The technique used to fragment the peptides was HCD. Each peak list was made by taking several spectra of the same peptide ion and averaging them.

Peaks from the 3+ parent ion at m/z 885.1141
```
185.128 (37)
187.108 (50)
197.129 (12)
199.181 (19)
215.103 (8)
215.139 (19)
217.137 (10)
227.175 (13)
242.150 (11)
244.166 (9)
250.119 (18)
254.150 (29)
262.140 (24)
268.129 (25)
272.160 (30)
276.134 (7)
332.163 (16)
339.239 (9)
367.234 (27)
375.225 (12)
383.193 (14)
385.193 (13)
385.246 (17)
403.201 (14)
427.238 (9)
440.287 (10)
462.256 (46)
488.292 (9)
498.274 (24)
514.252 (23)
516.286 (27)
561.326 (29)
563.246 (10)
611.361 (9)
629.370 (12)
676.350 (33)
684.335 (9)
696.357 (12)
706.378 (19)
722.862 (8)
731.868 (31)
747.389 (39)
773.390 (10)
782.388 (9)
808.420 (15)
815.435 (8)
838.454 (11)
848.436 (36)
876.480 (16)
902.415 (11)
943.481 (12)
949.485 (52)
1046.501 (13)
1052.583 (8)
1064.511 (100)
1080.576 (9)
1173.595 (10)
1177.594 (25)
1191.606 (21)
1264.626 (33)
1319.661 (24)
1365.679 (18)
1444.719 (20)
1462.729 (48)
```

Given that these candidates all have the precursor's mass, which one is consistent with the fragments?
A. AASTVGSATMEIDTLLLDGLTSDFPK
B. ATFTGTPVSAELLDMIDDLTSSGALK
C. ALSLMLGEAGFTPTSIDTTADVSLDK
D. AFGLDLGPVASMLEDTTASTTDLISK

C, ALSLMLGEAGFTPTSIDTTADVSLDK. The counts of b and y ions that match are 1 for A, 2 for B, 22 for C and 1 for D.

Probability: 0.99
Peak labels:
262.140,y2
375.225,y3
462.256,y4
561.326,y5
676.350,y6
747.389,y7
848.436,y8
949.485,y9
1064.511,y10
1177.594,y11
1264.626,y12
1365.679,y13
1462.729,y14
731.868,y14^2
782.388,y15^2
185.128,b2
272.160,b3
385.246,b4
516.286,b5
629.370,b6
815.435,b8
1191.606,b12
1046.501,y10-H2O
1444.719,y14-H2O
722.862,y14-H2O^2
773.390,y15-H2O^2
254.150,b3-H2O
367.234,b4-H2O
498.274,b5-H2O
611.361,b6-H2O
1173.595,b12-H2O
244.166,a3
488.292,a5
187.108,int VS
215.103,int DV
276.134,int AGF
332.163,int SLM
403.201,int GFTP
514.252,int PTSID